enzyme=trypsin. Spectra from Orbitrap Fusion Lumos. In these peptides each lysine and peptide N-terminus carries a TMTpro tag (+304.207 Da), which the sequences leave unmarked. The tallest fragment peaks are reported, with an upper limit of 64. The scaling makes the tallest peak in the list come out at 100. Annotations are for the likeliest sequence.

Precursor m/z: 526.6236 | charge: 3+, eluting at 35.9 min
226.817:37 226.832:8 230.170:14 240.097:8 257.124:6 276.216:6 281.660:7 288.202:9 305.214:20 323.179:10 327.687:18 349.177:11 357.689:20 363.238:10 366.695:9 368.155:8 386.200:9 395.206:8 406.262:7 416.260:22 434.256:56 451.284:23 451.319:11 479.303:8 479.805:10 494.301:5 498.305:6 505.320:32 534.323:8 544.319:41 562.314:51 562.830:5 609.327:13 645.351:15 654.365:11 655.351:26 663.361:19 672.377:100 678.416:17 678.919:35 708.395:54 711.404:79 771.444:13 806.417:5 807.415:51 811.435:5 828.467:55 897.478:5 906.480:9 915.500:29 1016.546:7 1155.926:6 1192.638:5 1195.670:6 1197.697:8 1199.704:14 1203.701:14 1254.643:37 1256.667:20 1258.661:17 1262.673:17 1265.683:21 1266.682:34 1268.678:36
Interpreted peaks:
y2 +IR 288.202
y3 +Q 416.260
y4 +Q 544.319
y5 +Q 672.377
y6 +V 771.444
y7 +G 828.467
y8 +S 915.500
y9 +T 1016.546
b1 +E 434.256
b2 +Q 562.314
b3 +T 663.361
b5 +SG 807.415
b6 +V 906.480
y5-NH3 655.351
y7-NH3 811.435
b3-H2O 645.351
a1 406.262
a2 534.323
int(QQ) 257.124
cleaved tag 305.214
Potential peptides:
1) EQTSGVQQQIR (99%)
Monoisotopic mass: 1576.8494 Da
Explained intensity: 43%
Bonds covered: 9 of 10
Observed mass: 1576.849 Da
Order not fixed by the main ion series: I10-R11